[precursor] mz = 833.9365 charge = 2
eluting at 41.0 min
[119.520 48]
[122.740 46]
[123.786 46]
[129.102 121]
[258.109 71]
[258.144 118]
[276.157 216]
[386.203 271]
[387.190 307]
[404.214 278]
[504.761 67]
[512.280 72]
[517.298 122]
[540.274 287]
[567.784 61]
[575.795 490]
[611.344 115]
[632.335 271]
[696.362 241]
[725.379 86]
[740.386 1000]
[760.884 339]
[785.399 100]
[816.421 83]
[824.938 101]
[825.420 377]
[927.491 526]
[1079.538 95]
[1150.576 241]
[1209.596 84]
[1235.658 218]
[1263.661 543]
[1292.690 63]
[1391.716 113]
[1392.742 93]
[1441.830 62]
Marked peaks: 276.16 y2, 404.21 y3, 517.30 y4, 927.49 y9, 512.28 b4, 611.34 b5, 740.39 b6, 504.76 b9 2+, 1079.54 b10, 540.27 b10 2+, 1150.58 b11, 575.80 b11 2+, 1263.66 b12, 632.34 b12 2+, 1391.72 b13, 696.36 b13 2+, 760.88 b14 2+, 129.10 y1-H2O, 258.14 y2-H2O, 386.20 y3-H2O, 387.19 y3-NH3, 824.94 p-H2O 2+, 825.42 p-NH3 2+, 258.11 internal-QE
Ranking:
#1 FARHVEPGNAAIQEK | confident, 99%
Modified residues: none | Precursor mass error: -0.2 ppm | Matched intensity: 87% | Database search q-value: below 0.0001 | Source protein: Hydroxyacylglutathione hydrolase, mitochondrial (Hagh, Q99KB8) | Observed mass: 1665.858 Da

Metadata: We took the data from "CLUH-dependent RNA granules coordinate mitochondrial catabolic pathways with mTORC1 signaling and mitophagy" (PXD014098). Source organism: Mus musculus. Sample conditions: material: primary hepatocytes; genotype: liver-specific Cluh knockout. The proteins had been digested by trypsin. Note that the data were acquired on Q Exactive with HCD fragmentation.